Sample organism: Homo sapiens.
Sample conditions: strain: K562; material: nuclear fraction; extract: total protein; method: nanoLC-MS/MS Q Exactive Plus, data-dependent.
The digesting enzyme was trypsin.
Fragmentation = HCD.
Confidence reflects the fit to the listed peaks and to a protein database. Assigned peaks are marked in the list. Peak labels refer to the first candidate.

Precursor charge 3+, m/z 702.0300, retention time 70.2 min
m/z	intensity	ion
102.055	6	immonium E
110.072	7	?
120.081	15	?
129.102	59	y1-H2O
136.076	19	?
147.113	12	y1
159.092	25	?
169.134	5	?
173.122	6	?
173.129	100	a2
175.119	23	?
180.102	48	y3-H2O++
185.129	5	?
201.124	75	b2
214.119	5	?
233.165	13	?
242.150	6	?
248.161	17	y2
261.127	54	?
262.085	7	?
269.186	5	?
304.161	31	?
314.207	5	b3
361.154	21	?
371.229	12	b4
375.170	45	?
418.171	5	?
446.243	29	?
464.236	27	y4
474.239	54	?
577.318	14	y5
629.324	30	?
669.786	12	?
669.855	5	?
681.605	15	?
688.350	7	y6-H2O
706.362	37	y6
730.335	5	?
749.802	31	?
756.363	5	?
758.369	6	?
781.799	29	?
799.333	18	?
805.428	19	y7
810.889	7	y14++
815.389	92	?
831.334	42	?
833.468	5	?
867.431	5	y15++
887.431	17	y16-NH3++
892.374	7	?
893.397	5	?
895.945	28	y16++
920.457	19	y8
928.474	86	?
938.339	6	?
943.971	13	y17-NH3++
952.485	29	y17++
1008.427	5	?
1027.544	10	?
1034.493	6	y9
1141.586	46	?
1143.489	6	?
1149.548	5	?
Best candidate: SLIGLKNTENNDVEISETK, near certain, 99%
Calculated monoisotopic mass: 2103.0695 Da; Error: -0.7 ppm; Matched intensity: 40%; Bonds covered: 12 of 18; Protein match: Telomere-associated protein RIF1 (RIF1, Q5UIP0); Order taken from the database: S1-L2, K6-N10, S16-E17